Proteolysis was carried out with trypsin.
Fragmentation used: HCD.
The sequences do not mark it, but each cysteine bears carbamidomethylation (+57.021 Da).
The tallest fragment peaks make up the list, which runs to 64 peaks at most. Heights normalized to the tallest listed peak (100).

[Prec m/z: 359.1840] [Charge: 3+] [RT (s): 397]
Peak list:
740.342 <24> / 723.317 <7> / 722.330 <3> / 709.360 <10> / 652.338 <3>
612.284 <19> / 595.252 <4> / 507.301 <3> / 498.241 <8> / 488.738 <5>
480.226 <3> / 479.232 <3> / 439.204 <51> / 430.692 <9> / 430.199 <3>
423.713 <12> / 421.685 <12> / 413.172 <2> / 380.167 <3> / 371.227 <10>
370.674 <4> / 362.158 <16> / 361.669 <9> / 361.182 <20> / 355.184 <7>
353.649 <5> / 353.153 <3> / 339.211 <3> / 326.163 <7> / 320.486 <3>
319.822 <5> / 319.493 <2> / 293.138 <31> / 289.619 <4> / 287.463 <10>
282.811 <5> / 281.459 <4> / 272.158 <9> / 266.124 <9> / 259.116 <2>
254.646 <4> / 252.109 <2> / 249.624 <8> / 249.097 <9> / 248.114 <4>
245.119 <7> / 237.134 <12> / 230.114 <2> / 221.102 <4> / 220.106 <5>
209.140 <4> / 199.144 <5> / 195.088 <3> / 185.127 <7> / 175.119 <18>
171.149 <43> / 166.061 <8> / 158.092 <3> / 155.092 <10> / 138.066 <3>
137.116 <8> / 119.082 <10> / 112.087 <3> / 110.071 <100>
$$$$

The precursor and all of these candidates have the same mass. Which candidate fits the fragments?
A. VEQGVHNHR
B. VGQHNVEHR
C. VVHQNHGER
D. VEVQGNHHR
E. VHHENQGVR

Which one? C, VVHQNHGER.

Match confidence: 0.99
Labelled peaks: 175.119: y1+ | 361.182: y3+ | 498.241: y4+ | 249.624: y4++ | 612.284: y5+ | 740.342: y6+ | 370.674: y6++ | 439.204: y7++ | 293.138: y7+++ | 488.738: y8++ | 326.163: y8+++ | 199.144: b2+ | 158.092: y1-NH3+ | 480.226: y4-H2O+ | 595.252: y5-NH3+ | 722.330: y6-H2O+ | 723.317: y6-NH3+ | 361.669: y6-H2O++ | 362.158: y6-NH3++ | 430.199: y7-H2O++ | 430.692: y7-NH3++ | 171.149: a2+ | 195.088: HG internal | 209.140: VH-CO internal | 237.134: VH internal | 252.109: NH internal | 266.124: HQ internal | 380.167: HQN internal | 479.232: VHQN internal | 110.071: immonium H | 112.087: immonium R-NH3